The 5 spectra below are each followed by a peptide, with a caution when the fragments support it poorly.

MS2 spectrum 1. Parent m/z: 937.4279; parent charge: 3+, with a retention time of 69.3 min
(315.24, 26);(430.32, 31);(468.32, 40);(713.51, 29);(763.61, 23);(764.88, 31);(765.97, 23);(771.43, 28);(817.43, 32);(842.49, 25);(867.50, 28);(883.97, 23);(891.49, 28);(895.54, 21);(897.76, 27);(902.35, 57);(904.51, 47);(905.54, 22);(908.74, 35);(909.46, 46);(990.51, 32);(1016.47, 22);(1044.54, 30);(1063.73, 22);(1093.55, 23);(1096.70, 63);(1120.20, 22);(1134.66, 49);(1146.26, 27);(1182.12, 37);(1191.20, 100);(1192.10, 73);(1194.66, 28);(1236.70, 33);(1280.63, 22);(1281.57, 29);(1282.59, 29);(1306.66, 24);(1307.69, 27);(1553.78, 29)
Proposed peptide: SGTGSFGFNASTGEYGDMIAM[+15.9949]GILDPAK
Reliability: toss-up
Fragment annotation: y3 at 315.24; y4 at 430.32; y7 at 713.51; y10 at 1044.54; b18++ at 883.97; b23++ at 1134.66; b24++ at 1191.20; y8-H2O at 842.49; b10-NH3 at 909.46; b24-H2O++ at 1182.12

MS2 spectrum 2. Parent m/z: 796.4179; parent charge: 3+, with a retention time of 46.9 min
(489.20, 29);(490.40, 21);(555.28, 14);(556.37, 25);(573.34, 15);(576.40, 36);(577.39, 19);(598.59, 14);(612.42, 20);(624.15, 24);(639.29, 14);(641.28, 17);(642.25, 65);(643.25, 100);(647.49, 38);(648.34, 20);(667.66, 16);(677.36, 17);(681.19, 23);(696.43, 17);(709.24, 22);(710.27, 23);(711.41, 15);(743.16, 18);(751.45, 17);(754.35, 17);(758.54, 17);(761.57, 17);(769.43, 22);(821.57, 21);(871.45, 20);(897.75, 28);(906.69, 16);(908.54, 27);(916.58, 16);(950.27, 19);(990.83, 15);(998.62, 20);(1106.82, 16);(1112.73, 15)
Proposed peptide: VVIDKENTVIVDGAGTEASVNTR
Reliability: very likely
Precursor mass error: -0.9 ppm
Order not shown by the fragments: V1-K5, E6-V9, V11-E17, V20-R23
Fragment annotation: y4 at 489.20; y5 at 576.40; y6 at 647.49; y13++ at 639.29; b5 at 555.28; b9 at 998.62; b10++ at 556.37; b18++ at 906.69; b19++ at 950.27; y7-H2O at 758.54; b18-H2O++ at 897.75; y6 isotope at 648.34

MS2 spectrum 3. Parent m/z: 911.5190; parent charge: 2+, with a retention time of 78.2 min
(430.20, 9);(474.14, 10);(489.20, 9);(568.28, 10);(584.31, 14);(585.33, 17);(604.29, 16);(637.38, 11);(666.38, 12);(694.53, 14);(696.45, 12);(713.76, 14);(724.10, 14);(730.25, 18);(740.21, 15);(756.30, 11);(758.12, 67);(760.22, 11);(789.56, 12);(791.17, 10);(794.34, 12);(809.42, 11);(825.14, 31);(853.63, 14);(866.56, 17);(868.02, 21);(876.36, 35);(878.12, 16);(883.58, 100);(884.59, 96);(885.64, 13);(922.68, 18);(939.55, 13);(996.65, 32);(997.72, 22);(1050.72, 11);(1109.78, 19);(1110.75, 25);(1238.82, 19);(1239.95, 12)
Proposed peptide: IDNLQELLPILENVAK
Reliability: very likely
Precursor mass error: -0.7 ppm
Order not shown by the fragments: I1-Q5, P9-K16
Fragment annotation: y8 at 883.58; y9 at 996.65; y10 at 1109.78; y11 at 1238.82; b5 at 584.31; b8 at 939.55; y8-NH3 at 866.56; b6-NH3 at 696.45; b7-NH3 at 809.42; y9 isotope at 997.72; y11 isotope at 1239.95

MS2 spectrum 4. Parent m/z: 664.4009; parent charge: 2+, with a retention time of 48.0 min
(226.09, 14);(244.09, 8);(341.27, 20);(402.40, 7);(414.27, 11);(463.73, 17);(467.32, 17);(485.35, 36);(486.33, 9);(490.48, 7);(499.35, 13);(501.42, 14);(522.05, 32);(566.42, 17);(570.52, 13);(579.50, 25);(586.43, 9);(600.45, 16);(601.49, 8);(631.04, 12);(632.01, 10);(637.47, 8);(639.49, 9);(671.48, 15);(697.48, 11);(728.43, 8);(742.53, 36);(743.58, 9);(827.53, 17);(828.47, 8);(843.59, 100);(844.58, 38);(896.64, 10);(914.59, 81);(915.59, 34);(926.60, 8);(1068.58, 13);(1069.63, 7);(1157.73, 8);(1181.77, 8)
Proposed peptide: GIDKATAAVVAAIK
Reliability: near certain
Precursor mass error: +0.1 ppm
Order not shown by the fragments: G1-I2
Fragment annotation: y4 at 402.40; y5 at 501.42; y6 at 600.45; y7 at 671.48; y8 at 742.53; y9 at 843.59; y10 at 914.59; y11++ at 522.05; y12 at 1157.73; y12++ at 579.50; b4 at 414.27; b5 at 485.35; b6 at 586.43; b8 at 728.43; b9 at 827.53; b10 at 926.60; b11++ at 499.35; b12 at 1068.58; b13 at 1181.77; y10-H2O at 896.64; y12-H2O++ at 570.52; b5-H2O at 467.32; b11-H2O++ at 490.48; b5 isotope at 486.33; y6 isotope at 601.49; y8 isotope at 743.58; b9 isotope at 828.47; y9 isotope at 844.58; y10 isotope at 915.59; b12 isotope at 1069.63

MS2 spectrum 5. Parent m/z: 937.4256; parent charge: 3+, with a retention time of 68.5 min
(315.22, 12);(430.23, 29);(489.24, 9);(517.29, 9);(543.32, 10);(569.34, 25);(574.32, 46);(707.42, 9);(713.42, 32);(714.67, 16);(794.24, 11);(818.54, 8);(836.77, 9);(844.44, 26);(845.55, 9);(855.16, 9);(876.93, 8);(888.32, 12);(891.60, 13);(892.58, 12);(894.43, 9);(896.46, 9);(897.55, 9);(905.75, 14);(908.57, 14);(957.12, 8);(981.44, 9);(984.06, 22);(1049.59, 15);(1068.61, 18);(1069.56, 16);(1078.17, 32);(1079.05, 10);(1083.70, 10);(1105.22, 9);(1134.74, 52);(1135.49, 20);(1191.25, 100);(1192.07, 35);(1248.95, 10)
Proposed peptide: SGTGSFGFNASTGEYGDM[+15.9949]IAMGILDPAK
Reliability: toss-up
Fragment annotation: y3 at 315.22; y4 at 430.23; y5 at 543.32; y7 at 713.42; y8 at 844.44; b17++ at 818.54; b20++ at 984.06; b21++ at 1049.59; b22++ at 1078.17; b23++ at 1134.74; b24++ at 1191.25; b25++ at 1248.95; y9-H2O at 897.55; y8 isotope at 845.55

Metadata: The peptides come from proteins digested with trypsin. MS/MS acquired on LTQ Orbitrap XL ETD. Low-resolution MS/MS; allow 0.5 m/z on fragment masses.